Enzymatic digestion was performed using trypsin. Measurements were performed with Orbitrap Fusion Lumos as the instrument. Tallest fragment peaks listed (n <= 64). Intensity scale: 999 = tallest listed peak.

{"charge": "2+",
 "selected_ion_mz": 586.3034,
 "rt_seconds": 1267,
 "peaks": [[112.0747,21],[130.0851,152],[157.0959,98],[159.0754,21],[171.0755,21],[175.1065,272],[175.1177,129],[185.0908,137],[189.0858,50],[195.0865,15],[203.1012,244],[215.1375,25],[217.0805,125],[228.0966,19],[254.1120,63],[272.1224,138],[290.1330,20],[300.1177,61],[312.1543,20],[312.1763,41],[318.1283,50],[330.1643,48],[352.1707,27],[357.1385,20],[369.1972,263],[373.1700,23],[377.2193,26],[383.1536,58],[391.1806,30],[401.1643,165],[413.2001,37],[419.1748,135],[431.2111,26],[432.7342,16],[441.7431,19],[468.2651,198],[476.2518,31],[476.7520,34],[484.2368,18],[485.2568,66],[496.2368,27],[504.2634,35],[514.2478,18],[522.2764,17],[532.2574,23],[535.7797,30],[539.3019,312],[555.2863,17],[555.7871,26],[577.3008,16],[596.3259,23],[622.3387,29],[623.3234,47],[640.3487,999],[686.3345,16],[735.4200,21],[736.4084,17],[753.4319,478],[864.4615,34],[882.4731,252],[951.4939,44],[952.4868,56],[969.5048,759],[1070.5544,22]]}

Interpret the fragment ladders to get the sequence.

Precursor m/z = 586.3034, charge = 2+, neutral mass = 1170.592 Da.

y ions, from the C-terminus, starting at water plus a proton (19.018):
y1 175.1177: +156.0999 = R
y2 312.1763: +137.0586 = H
y3 369.1972: +57.0209 = G
y4 468.2651: +99.0679 = V
y5 539.3019: +71.0368 = A
y6 640.3487: +101.0468 = T
y7 753.4319: +113.0832 = L/I
y8 882.4731: +129.0412 = E
y9 969.5048: +87.0317 = S
y10 1070.5544: +101.0496 = T
Taking the last y ion from MH+ leaves 101.05 = T

The b-ion series, read from the N-terminus, with a start of 1.007 (one proton):
b2 203.1012: +202.0939 = possibly A + M, or T + T (order not shown)
b3 290.1330: +87.0318 = S
b4 419.1748: +129.0418 = E
b5 532.2574: +113.0826 = L/I

Assigned peptide TTSEITAVGHR, theoretical mass 1170.599 Da. These steps cannot tell L from I.

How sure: 0.99
Peaks accounted for:
m/z 157.0959: int(VG)
m/z 171.0755: int(TS-H2O)
m/z 175.1065: a2
m/z 175.1177: y1
m/z 185.0908: b2-H2O
m/z 189.0858: int(TS)
m/z 195.0865: int(GH)
m/z 203.1012: b2
m/z 215.1375: int(IT)
m/z 217.0805: int(SE)
m/z 272.1224: b3-H2O
m/z 290.1330: b3
m/z 300.1177: int(TSE-H2O)
m/z 312.1543: int(SEI-H2O)
m/z 312.1763: y2
m/z 318.1283: int(TSE)
m/z 330.1643: int(SEI)
m/z 352.1707: y3-NH3
m/z 369.1972: y3
m/z 377.2193: y7++
m/z 391.1806: a4
m/z 401.1643: b4-H2O
m/z 419.1748: b4
m/z 431.2111: int(TSEI)
m/z 432.7342: y8-H2O++
m/z 441.7431: y8++
m/z 468.2651: y4
m/z 476.2518: y9-H2O++
m/z 476.7520: y9-H2O++ isotope
m/z 485.2568: y9++
m/z 504.2634: a5
m/z 514.2478: b5-H2O
m/z 522.2764: y5-NH3
m/z 532.2574: b5
m/z 535.7797: y10++
m/z 539.3019: y5
m/z 577.3008: precursor-H2O++
m/z 622.3387: y6-H2O
m/z 623.3234: y6-NH3
m/z 640.3487: y6
m/z 686.3345: b7-H2O
m/z 735.4200: y7-H2O
m/z 736.4084: y7-NH3
m/z 753.4319: y7
m/z 864.4615: y8-H2O
m/z 882.4731: y8
m/z 951.4939: y9-H2O
m/z 952.4868: y9-NH3
m/z 969.5048: y9
m/z 1070.5544: y10